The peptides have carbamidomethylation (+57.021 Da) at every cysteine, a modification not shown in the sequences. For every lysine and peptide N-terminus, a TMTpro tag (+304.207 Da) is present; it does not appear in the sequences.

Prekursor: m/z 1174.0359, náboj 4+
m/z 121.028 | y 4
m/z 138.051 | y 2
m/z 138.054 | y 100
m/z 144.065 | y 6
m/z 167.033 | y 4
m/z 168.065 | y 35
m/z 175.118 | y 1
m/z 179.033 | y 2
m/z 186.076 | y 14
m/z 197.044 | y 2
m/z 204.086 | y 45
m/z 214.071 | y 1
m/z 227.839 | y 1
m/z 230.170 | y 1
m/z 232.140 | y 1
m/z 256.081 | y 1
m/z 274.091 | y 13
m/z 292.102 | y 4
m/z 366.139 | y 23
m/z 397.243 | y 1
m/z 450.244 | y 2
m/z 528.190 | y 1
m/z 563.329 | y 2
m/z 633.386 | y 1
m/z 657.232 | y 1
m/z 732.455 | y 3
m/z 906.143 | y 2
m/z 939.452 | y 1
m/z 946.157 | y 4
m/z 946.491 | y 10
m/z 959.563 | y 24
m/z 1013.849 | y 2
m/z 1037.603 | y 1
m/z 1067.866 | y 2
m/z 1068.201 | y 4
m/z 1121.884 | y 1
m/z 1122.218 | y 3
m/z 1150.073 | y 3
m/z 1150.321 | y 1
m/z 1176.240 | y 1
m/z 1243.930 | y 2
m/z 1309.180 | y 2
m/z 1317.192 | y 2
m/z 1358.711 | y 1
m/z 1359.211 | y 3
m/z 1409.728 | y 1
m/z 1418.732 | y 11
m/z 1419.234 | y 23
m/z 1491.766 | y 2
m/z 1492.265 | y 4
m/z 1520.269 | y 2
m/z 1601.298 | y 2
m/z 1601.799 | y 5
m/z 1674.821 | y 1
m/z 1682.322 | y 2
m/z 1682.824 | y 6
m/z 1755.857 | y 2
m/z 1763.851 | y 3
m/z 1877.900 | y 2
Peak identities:
* 138.054 = oxonium HexNAc fragment
* 144.065 = oxonium HexNAc fragment
* 168.065 = oxonium HexNAc-2H2O
* 175.118 = y1
* 186.076 = oxonium HexNAc-H2O
* 204.086 = oxonium HexNAc
* 232.140 = y2
* 274.091 = oxonium NeuAc-H2O
* 292.102 = oxonium NeuAc
* 366.139 = oxonium HexHexNAc
* 397.243 = internal PSLV
* 450.244 = y4
* 528.190 = oxonium Hex2HexNAc
* 563.329 = y5
* 657.232 = oxonium HexHexNAcNeuAc
* 946.157 = Y1^3
* 946.491 = Y1^3 iso1
* 959.563 = y9
* 1013.849 = Y2^3
* 1067.866 = Y3^3
* 1068.201 = Y3^3 iso1
* 1121.884 = Y4^3
* 1122.218 = Y4^3 iso1
* 1317.192 = Y0^2
* 1358.711 = y13-H2O
* 1418.732 = Y1^2
* 1419.234 = Y1^2 iso1
* 1491.766 = Y1+Fuc^2
* 1492.265 = Y1+Fuc^2 iso1
* 1520.269 = Y2^2
* 1601.298 = Y3^2
* 1601.799 = Y3^2 iso1
* 1674.821 = b10
* 1682.322 = Y4^2
* 1682.824 = Y4^2 iso1
Candidate sequences:
1) SSCGKEN(+2059.73)TSDPSLVIAFGR: 0.90
Modified residues: an N-glycan of composition HexNAc4Hex5Fuc1NeuAc1 on N7; Molecular formula: C179[13C]14H316N32[15N]4O94S; Calculated mass: 4692.1125 Da; Backbone bonds with an ion: 5 of 18; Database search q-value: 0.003; Taxon: Homo sapiens; Precursor neutral mass: 4692.114 Da

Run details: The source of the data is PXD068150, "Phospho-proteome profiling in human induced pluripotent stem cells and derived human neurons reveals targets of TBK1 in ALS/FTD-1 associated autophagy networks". Sample: Homo sapiens. Conditions of this sample: method: TMTpro 18-plex, Orbitrap HCD MS2. Proteolytic enzyme: trypsin. Fragmentation type: HCD.